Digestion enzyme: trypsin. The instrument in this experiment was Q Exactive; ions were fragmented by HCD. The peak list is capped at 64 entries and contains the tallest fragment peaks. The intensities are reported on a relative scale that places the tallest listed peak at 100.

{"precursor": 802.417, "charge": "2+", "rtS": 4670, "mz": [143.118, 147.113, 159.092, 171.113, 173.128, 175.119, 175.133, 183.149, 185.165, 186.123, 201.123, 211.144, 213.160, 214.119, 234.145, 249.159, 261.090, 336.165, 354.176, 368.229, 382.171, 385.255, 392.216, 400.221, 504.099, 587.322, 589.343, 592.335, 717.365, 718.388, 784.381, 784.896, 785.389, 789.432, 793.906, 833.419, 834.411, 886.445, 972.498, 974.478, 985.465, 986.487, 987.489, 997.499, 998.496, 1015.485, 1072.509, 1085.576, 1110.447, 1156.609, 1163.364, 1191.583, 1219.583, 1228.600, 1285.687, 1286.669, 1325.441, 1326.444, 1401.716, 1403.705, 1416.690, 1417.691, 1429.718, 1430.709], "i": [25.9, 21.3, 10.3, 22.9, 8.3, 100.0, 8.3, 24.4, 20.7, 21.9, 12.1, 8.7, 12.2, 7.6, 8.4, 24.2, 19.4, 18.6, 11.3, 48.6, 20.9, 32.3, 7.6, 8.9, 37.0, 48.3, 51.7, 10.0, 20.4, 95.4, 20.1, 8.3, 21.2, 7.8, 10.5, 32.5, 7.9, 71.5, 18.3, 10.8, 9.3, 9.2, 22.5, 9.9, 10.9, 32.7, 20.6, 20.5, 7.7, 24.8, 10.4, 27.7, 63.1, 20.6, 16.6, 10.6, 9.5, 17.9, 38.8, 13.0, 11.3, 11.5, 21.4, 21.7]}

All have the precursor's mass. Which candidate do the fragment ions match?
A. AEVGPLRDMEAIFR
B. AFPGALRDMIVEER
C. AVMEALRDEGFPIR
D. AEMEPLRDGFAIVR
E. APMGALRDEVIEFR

The answer is C. b and y ions with a match: 2 for A, 2 for B, 13 for C, 2 for D and 2 for E.

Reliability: confident
Fragment matches: 175.119 y1 +R | 385.255 y3 +PI | 589.343 y5 +GF | 718.388 y6 +E | 833.419 y7 +D | 587.322 y10²⁺ +ALR | 717.365 y12²⁺ +ME | 171.113 b2 +AV | 886.445 b8 | 1015.485 b9 +E | 1072.509 b10 +G | 1219.583 b11 +F | 1429.718 b13 +PI | 368.229 y3-NH3 | 972.498 y8-NH3 | 1085.576 y9-NH3 | 1156.609 y10-NH3 | 1416.690 y12-NH3 | 143.118 a2 | 987.489 a9 | 1191.583 a11 | 1401.716 a13 | 793.906 precursor-NH3²⁺ | 183.149 int(PI-CO) | 211.144 int(PI) | 261.090 int(ME) | 1417.691 y12-NH3 13C | 1430.709 b13 13C